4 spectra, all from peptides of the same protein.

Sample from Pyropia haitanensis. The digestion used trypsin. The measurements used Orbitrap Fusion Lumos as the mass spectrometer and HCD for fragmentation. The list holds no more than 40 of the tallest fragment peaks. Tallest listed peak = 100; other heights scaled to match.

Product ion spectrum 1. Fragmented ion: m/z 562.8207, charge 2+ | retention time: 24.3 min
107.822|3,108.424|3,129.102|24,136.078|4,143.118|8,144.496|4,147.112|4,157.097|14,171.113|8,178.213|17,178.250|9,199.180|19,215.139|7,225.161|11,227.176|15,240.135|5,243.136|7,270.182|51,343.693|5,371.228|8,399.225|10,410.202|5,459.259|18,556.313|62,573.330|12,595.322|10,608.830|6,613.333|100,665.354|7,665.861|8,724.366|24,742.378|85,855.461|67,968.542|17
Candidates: {"GVILEGPPGTGK": "confident, 99%"}
Peak annotations: 129.102 is a2; 147.112 is y1; 157.097 is b2; 199.180 is int(IL-28); 215.139 is int(LE-28); 227.176 is int(IL); 243.136 is int(LE); 270.182 is b3; 410.202 is int(PPGTG); 459.259 is y5; 556.313 is y6; 595.322 is y7-18; 613.333 is y7; 724.366 is y8-18; 742.378 is y8; 855.461 is y9; 968.542 is y10

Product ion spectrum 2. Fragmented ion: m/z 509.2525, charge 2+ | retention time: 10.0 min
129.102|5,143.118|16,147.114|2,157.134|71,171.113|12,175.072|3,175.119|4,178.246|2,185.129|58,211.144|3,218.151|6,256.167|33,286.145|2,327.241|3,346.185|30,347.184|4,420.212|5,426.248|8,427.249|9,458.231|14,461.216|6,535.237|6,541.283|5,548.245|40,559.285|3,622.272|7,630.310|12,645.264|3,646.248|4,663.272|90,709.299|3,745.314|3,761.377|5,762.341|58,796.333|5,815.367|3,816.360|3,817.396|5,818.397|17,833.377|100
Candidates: {"ALAVDSDGNR": "confident, 99%"}
Peak annotations: 143.118 is int(AV-28); 157.134 is a2; 171.113 is int(AV); 175.119 is y1; 185.129 is b2; 256.167 is b3; 346.185 is y3; 461.216 is y4; 548.245 is y5; 645.264 is y6-18; 646.248 is y6-17; 663.272 is y6; 745.314 is y7-17; 762.341 is y7; 815.367 is y8-18; 833.377 is y8

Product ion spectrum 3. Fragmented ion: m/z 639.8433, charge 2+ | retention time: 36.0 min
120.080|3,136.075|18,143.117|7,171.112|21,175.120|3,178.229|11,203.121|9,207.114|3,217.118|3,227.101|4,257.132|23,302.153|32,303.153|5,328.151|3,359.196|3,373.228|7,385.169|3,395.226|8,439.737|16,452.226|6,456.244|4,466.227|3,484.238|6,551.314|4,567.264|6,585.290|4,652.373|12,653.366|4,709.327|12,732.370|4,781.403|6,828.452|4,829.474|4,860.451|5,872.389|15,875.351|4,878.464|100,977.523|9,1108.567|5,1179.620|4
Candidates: {"VAMVPETGVTFK": "confident, 99%"}
Peak annotations: 120.080 is imm F; 143.117 is a2; 171.112 is b2; 227.101 is int(PE); 302.153 is b3; 328.151 is int(PET); 385.169 is int(PETG); 395.226 is y3; 439.737 is y8^2; 484.238 is int(PETGV); 551.314 is y5; 585.290 is int(PETGVT); 652.373 is y6; 781.403 is y7; 860.451 is y8-18; 878.464 is y8; 977.523 is y9; 1108.567 is y10; 1179.620 is y11

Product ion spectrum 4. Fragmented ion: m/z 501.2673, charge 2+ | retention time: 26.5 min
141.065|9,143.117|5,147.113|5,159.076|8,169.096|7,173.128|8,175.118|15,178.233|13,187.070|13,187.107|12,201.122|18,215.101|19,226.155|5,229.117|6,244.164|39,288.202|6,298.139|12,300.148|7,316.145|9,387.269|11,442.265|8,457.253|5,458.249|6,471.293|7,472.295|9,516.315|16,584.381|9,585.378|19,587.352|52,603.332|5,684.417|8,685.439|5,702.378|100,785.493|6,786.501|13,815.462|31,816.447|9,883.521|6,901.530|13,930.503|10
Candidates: {"ADIDAEVLR": "confident, 99%"}
Peak annotations: 159.076 is a2; 175.118 is y1; 187.070 is b2; 201.122 is int(DI-28); 229.117 is int(DI); 288.202 is y2; 387.269 is y3; 516.315 is y4; 587.352 is y5; 702.378 is y6; 815.462 is y7; 930.503 is y8

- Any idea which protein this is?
  Uncharacterized protein (I4F81_001363, A0ACC3BMM8, Pyropia yezoensis).

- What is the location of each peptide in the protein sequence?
  ALAVDSDGNR (211-220), VAMVPETGVTFK (299-310), GVILEGPPGTGK (345-356), ADIDAEVLR (706-714).

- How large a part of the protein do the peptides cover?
  Coverage = 43/771 residues = 6%.